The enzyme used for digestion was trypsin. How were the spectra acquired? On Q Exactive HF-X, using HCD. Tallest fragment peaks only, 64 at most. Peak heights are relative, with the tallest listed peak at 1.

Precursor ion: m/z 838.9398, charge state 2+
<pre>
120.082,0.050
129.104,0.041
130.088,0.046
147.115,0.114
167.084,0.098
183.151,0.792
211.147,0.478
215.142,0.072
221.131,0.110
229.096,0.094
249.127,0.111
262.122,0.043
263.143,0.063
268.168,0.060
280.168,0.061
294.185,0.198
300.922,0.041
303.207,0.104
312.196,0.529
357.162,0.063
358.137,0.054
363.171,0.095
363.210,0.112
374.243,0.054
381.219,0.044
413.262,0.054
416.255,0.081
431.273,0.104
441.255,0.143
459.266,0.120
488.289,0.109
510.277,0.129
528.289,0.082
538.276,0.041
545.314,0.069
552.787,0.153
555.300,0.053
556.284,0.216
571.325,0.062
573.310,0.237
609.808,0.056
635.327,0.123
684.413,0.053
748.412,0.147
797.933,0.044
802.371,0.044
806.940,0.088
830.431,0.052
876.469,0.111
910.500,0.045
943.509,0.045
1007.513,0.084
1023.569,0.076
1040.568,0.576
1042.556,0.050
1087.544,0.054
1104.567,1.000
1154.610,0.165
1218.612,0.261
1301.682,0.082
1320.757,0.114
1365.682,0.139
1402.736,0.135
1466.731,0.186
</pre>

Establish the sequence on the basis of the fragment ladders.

For precursor m/z 838.9398 and charge 2+: neutral mass 1675.865 Da.

y ladder as read from the C-terminus, with water plus a proton (19.018) as the base:
y1 147.115: +128.097 = K
y ion 303.207: +156.092 = a mass that would fit R, or G + V
y ion 374.243: +71.036 = A
y ion 488.289: +114.046 = N
y ion 635.327: +147.038 = M(+15.99)
y ion 748.412: +113.085 = L/I
y ion 876.469: +128.057 = Q
y ion 1007.513: +131.044 = M
y ion 1104.567: +97.054 = P
y ion 1218.612: +114.045 = N
y ion 1365.682: +147.070 = F
y ion 1466.731: +101.049 = T
The gap from the last y ion to the whole peptide (MH+) is 210.14, which corresponds to a mass that would fit L/I + P

b series, read from the N-terminus, starting from a proton (1.007):
b2 211.147: +210.140 = a mass that would fit L/I + P
b3 312.196: +101.049 = T
b4 459.266: +147.070 = F
b5 573.310: +114.044 = N
b ion 1042.556: +469.246 = residues left unassigned

That gives (210.140 Da)TFNPMQLM(ox)NA(156.092 Da)K; these steps do not settle the rest. Leu and Ile weigh the same, so both are written L.

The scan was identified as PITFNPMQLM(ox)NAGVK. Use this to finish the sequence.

PI accounts for the 210.140 gap (calc. 210.137).
GV accounts for the 156.092 gap (calc. 156.090).
The whole peptide comes to 1675.843 Da, against 1675.865 measured.

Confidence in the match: firm
Marked peaks: 120.082 is imm F, 129.104 is y1-18, 130.088 is y1-17, 147.115 is y1, 183.151 is a2, 211.147 is b2, 215.142 is int. IT, 221.131 is int. TF-28, 249.127 is int. TF, 262.122 is int. FN, 294.185 is b3-18, 303.207 is y3, 312.196 is b3, 357.162 is int. PMQ, 363.171 is int. TFN, 374.243 is y4, 431.273 is a4, 441.255 is b4-18, 459.266 is b4, 488.289 is y5, 545.314 is a5, 552.787 is y10(2+), 555.300 is b5-18, 556.284 is b5-17, 571.325 is y6-64, 573.310 is b5, 609.808 is y11(2+), 635.327 is y6, 684.413 is y7-64, 748.412 is y7, 806.940 is parent-64(2+), 830.431 is parent-17(2+), 876.469 is y8, 943.509 is y9-64, 1007.513 is y9, 1040.568 is y10-64, 1042.556 is b9, 1087.544 is y10-17, 1104.567 is y10, 1154.610 is y11-64, 1218.612 is y11, 1301.682 is y12-64, 1365.682 is y12, 1402.736 is y13-64, 1466.731 is y13